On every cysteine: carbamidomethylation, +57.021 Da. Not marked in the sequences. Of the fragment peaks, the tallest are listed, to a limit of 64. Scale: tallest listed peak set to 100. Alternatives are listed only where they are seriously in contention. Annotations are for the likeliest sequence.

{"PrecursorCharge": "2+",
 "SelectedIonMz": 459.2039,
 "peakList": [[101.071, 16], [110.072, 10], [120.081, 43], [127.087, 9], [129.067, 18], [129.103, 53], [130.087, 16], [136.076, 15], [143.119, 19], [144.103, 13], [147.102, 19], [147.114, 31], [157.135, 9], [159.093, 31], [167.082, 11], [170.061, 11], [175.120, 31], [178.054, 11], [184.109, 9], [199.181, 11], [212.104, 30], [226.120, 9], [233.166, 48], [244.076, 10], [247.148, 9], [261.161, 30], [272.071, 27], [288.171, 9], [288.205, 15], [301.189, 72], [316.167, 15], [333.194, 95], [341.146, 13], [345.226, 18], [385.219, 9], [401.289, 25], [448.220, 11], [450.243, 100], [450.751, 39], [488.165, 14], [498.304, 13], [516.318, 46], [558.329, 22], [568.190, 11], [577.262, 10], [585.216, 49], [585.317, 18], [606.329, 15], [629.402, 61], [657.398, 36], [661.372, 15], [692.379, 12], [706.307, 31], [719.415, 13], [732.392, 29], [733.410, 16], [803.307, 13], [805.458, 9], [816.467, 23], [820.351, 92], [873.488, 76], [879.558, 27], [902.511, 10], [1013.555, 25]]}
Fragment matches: 147.114 = y1 | 333.194 = y2 | 448.220 = y3 | 577.262 = y4 | 706.307 = y5 | 820.351 = y6 | 212.104 = b2 | 341.146 = b3 | 585.216 = b5 | 129.103 = y1-H2O | 130.087 = y1-NH3 | 316.167 = y2-NH3 | 568.190 = b5-NH3 | 184.109 = a2 | 488.165 = NEED internal | 159.093 = Imm-W
Ranking:
* PNEEDWK (0.99)
Modified residues: none
Molecular formula: C40H56N10O15
Monoisotopic mass: 916.3927 Da
Error: +0.6 ppm
Intensity explained: 31%
Bond coverage: 6 of 6
Organism: Homo sapiens
Precursor neutral mass: 916.393 Da
Termini: one end was not made by the enzyme

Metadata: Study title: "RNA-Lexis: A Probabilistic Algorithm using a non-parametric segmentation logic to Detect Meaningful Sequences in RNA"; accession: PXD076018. Species: Homo sapiens. Digested with trypsin. Instrument of acquisition: Orbitrap Exploris 480. Where isotope peaks gave a fragment's charge, it was converted to its singly charged m/z.